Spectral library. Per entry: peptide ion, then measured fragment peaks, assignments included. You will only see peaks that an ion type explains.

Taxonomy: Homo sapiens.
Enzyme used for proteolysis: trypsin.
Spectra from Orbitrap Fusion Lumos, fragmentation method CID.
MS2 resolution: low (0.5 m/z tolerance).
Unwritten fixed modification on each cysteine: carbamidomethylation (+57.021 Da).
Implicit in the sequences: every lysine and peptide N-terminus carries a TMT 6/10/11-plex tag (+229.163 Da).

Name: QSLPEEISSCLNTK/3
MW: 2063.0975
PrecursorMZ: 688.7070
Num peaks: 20
376.4 43 y1
428.4 10 b2-17
457.3 14 b6(2+)
459.3 17 y2-18
477.4 34 y2
511.0 17 y7-18(2+)
513.8 66 b7(2+)
548.4 25 b8-18(2+)
557.4 96 b8(2+)
573.4 54 y3-18
591.5 100 y3
671.9 31 b10-18(2+)
704.5 27 y4
737.4 30 b11(2+)
845.1 92 b13(2+)
864.5 11 y5
913.5 34 b6
1026.6 46 b7
1113.6 20 b8
1200.7 12 b9
Confidence in the match: secure

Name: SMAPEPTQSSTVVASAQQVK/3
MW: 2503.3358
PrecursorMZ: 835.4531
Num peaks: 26
376.3 51 y1
377.3 10 y1 13C
475.4 34 y2
476.3 10 y2 13C
519.2 13 b3
603.4 23 y3
604.4 9 y3 13C
714.7 100 b12-18(2+)
731.5 37 y4
732.5 14 y4 13C
745.4 20 b5
746.4 7 b5 13C
773.2 54 b13(2+) or y13-17(2+)
802.6 15 y5
808.4 19 b14(2+)
872.5 8 y6-17
878.9 39 b16-18(2+) or b16-17(2+)
889.6 24 y6
890.6 15 y6 13C
960.6 16 y7
961.6 10 y7 13C
1015.9 44 b18(2+)
1059.7 12 y8
1060.7 8 y8 13C
1445.8 11 b12
1446.7 11 b12 13C
Confidence in the match: secure

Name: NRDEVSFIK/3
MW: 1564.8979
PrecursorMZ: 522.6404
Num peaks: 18
308.2 62 b3(2+)
372.8 64 b4(2+)
376.3 100 y1
422.2 21 b5(2+)
456.9 15 b6-18(2+)
465.8 35 b6(2+)
489.4 67 y2
516.8 66 prec-18(3+)
539.3 33 b7(2+)
595.8 22 b8(2+)
598.3 9 b3-17
636.4 39 y3
723.5 43 y4
727.3 25 b4-17
822.6 28 y5
826.5 9 b5-17
913.5 8 b6-17
951.7 19 y6
Confidence in the match: secure

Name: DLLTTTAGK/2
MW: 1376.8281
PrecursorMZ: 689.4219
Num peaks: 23
345.2 48 b1
376.3 17 y1
430.3 14 a2
433.3 40 y2
458.3 55 b2
504.4 41 y3
543.4 12 a3
571.4 78 b3
605.5 46 y4
654.5 10 b4-18
672.4 39 b4
680.4 47 prec-18(2+)
706.5 52 y5
755.5 12 b5-18
773.5 23 b5
807.5 100 y6
856.6 13 b6-18
874.5 19 b6
920.7 51 y7
927.6 16 b7-18
945.6 18 b7
1002.7 15 b8
1033.7 40 y8
Confidence in the match: secure

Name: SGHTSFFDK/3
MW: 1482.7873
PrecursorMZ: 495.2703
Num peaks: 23
256.2 6 b3(2+)
297.7 5 b4-18(2+)
306.7 21 b4(2+)
341.3 50 b5-18(2+)
350.2 28 b5(2+)
374.3 4 b2
376.3 56 y1
414.8 68 b6-18(2+)
423.8 29 b6(2+)
473.4 6 y2-18
483.3 78 a3
488.3 4 b7-18(2+)
489.3 100 prec-18(3+)
491.3 11 y2
511.3 20 b3
545.8 4 b8-18(2+)
554.9 22 b8(2+)
612.3 4 b4
638.4 68 y3
639.3 7 y3 13C
699.3 5 b5
785.5 32 y4
872.5 10 y5
Confidence in the match: secure